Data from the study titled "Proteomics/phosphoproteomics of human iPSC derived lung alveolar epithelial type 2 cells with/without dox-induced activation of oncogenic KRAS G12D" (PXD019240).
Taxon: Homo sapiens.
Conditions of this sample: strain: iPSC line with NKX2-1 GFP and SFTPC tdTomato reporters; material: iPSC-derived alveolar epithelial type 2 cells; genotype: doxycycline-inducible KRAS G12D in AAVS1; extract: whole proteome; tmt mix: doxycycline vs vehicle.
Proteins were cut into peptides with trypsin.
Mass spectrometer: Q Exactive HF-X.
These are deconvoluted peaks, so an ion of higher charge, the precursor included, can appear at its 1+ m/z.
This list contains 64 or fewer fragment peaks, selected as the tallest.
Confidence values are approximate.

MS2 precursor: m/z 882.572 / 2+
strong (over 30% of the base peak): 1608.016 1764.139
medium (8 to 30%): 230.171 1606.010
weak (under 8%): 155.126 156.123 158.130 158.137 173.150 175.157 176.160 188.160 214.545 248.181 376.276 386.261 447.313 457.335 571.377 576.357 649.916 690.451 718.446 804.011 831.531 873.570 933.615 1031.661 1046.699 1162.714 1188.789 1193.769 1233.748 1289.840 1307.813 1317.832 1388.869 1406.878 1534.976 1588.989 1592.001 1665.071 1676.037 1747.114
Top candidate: VK[+229.1629]NFLK[+229.1629]EAK[+229.1629] (confidence 99%)
Mods: a TMT 6/10/11-plex tag on K2, a TMT 6/10/11-plex tag on K6 and a TMT 6/10/11-plex tag on K9
Elemental formula: C74[13C]12H145N16[15N]3O19
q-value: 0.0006
Residues whose order the peaks leave open: none
Fragment ions: 1764.139 [prec]; 230.171 [whole tag]; 1317.832 [b7]; 447.313 [y2]; 376.276 [y1]; 1307.813 [y7]; 1665.071 [y8]; 1188.789 [b6]; 933.615 [y4]; 576.357 [y3]; 718.446 [b4]; 831.531 [b5]; 1388.869 [b8]; 1046.699 [y5]; 457.335 [b2]; 1193.769 [y6]; 571.377 [b3]; 690.451 [a4]; 873.570 [prec-H2O^2+]; 1289.840 [a7]